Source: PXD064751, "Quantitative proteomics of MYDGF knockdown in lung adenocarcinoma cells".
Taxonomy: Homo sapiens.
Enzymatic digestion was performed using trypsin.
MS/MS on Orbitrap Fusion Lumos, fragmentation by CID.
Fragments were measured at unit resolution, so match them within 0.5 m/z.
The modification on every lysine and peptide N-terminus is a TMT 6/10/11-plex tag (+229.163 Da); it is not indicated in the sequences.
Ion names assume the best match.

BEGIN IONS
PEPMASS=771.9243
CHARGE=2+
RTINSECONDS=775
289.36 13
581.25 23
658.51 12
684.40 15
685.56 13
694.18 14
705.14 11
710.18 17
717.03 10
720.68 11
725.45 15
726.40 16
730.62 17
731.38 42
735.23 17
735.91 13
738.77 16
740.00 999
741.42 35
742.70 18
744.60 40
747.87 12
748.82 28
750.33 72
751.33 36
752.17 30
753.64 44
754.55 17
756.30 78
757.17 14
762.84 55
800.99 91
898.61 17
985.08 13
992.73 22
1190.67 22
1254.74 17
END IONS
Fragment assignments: {"581.25": "y4", "762.84": "parent-H2O²⁺"}
Proposed sequence: KVM[Oxidation]EYENR, 90%
Molecular formula: C61[13C]8H113N15[15N]2O20S
Calculated mass: 1541.8278 Da
Mass error: +4.1 ppm
Matched intensity: 4%
Protein: Calcium uptake protein 1, mitochondrial (MICU1, Q9BPX6)
Organism: Homo sapiens
Observed mass: 1541.834 Da